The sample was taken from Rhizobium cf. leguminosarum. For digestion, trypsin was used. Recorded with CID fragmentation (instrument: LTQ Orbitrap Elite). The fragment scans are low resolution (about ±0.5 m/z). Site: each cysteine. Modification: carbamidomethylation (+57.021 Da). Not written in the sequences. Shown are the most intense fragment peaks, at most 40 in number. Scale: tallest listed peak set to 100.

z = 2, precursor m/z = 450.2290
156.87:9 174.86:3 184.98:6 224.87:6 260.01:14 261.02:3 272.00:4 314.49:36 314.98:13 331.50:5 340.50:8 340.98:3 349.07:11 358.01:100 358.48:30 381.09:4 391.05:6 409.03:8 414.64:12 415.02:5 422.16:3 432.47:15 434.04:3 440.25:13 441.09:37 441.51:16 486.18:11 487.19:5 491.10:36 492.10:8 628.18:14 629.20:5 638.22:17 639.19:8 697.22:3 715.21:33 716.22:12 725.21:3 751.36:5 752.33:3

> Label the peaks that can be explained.
174.86 -> y1 +R, 434.04 -> y3 +CV, 491.10 -> y4 +G, 628.18 -> y5 +H, 314.49 -> y5 2+, 715.21 -> y6 +S, 358.01 -> y6 2+, 414.64 -> y7 2+ +L, 184.98 -> b2 +AL, 272.00 -> b3 +S, 409.03 -> b4 +H, 725.21 -> b7 +GCV, 349.07 -> y6-H2O 2+, 391.05 -> b4-H2O, 381.09 -> a4, 441.09 -> precursor-H2O 2+, 492.10 -> y4 isotope, 629.20 -> y5 isotope, 716.22 -> y6 isotope

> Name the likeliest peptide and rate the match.
ALSHGCVR
Confidence: very high, 99%
Other candidates: nothing close

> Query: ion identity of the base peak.
Peak m/z 358.01 -> y6 2+: the last 6 residues (SHGCVR), charge 2+.

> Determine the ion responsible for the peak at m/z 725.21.
m/z: 725.21 | Ion: b7 | Description: the first 7 residues (ALSHGCV), charge 1+

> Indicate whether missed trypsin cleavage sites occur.
No site was missed.